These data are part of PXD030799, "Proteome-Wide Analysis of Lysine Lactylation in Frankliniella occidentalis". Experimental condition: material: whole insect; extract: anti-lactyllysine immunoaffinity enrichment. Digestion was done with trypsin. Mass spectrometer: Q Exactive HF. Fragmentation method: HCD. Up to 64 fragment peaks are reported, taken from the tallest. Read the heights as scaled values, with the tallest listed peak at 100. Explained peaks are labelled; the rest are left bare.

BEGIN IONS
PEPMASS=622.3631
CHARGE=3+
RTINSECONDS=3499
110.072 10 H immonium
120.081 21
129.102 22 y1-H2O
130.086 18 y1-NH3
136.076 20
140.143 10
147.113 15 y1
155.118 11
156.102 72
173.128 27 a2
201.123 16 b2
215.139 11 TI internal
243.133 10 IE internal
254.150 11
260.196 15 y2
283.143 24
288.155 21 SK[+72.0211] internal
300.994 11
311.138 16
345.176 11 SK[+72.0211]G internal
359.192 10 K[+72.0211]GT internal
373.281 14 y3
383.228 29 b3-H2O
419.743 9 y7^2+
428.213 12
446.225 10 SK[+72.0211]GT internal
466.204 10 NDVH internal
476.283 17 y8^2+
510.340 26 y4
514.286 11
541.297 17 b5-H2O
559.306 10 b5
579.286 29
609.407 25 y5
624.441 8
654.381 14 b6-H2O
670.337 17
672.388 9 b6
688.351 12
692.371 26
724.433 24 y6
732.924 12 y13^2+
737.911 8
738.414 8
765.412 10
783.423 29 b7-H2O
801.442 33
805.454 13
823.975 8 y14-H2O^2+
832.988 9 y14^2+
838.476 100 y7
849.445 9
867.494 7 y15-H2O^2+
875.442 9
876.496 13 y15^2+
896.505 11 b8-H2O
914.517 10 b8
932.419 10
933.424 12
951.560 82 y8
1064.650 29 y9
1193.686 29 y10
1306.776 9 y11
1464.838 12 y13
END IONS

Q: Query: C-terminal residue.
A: K, that is, lysine.

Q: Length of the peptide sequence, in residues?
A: Number of residues: 16.

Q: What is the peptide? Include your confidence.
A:
  ISK[+72.0211]GTIEIINDVHILK (fairly confident, 90%)